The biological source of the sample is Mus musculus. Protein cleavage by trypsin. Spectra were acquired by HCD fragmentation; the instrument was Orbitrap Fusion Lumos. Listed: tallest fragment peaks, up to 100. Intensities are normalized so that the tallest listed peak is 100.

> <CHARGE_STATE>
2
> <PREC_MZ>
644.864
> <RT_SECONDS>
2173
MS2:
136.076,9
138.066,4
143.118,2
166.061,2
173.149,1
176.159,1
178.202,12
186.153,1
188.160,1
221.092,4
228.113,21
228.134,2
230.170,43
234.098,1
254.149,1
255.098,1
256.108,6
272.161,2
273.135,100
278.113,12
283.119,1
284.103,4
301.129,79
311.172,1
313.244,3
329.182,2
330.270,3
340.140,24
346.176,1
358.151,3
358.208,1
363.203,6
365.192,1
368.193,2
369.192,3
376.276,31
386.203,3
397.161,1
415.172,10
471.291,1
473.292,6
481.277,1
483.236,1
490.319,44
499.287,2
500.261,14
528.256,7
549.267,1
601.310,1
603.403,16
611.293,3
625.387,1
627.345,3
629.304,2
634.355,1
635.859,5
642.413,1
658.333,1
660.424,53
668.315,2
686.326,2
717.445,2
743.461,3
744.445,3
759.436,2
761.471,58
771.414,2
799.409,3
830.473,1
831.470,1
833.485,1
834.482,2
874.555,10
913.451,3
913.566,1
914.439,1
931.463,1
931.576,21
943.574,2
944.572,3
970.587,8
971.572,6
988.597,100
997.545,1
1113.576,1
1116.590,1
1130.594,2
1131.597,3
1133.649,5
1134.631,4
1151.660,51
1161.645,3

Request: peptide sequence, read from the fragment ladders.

Precursor record: m/z 644.864 | charge 2+ | neutral mass 1287.713 Da.

Reading from the C-terminal end, the y series starts at water plus a proton (19.018):
y1 376.276: +357.258 = K(+229.16)
y2 490.319: +114.043 = N
y3 603.403: +113.084 = L/I
y4 660.424: +57.021 = G
y5 761.471: +101.047 = T
y6 874.555: +113.084 = L/I
y7 931.576: +57.021 = G
y8 988.597: +57.021 = G
y9 1151.660: +163.063 = Y
What remains between the final y ion and the whole peptide (MH+)? 137.06 = H

b ladder as read from the N-terminus, with a proton (1.007) as the base:
b2 301.129: +300.122 = possibly H + Y, or N + W (order not shown)
b3 358.151: +57.022 = G
b4 415.172: +57.021 = G
b5 528.256: +113.084 = L/I
b6 629.304: +101.048 = T
b7 686.326: +57.022 = G
b8 799.409: +113.083 = L/I
b9 913.451: +114.042 = N
Subtract the last b ion from the whole peptide (MH+, less water): 357.26 = K(+229.16)

The matched peptide is HYGGLTGLNK(+229.16), calculated mass 1287.714 Da. The masses do not tell L from I, so that choice is not read from the ladders.

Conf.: confident, 99%
Fragment assignments: y1 = 376.276, y2 = 490.319, y3 = 603.403, y4 = 660.424, y5 = 761.471, y6 = 874.555, y7 = 931.576, y8 = 988.597, y9 = 1151.660, b2 = 301.129, b3 = 358.151, b4 = 415.172, b5 = 528.256, b6 = 629.304, b7 = 686.326, b8 = 799.409, b9 = 913.451, y2-NH3 = 473.292, y4-H2O = 642.413, y5-H2O = 743.461, y5-NH3 = 744.445, y7-H2O = 913.566, y8-H2O = 970.587, y8-NH3 = 971.572, y9-H2O = 1133.649, y9-NH3 = 1134.631, b2-H2O = 283.119, b3-H2O = 340.140, b4-H2O = 397.161, b6-H2O = 611.293, b7-H2O = 668.315, a2 = 273.135, a5 = 500.261, a6 = 601.310, a7 = 658.333, a8 = 771.414, p-H2O++ = 635.859, internal-YG = 221.092, internal-LN = 228.134, internal-GLT-H2O = 254.149, internal-GLT = 272.161, internal-YGG = 278.113, internal-GGLT = 329.182, internal-TGLN = 386.203, Imm-Y = 136.076, cleaved tag = 230.170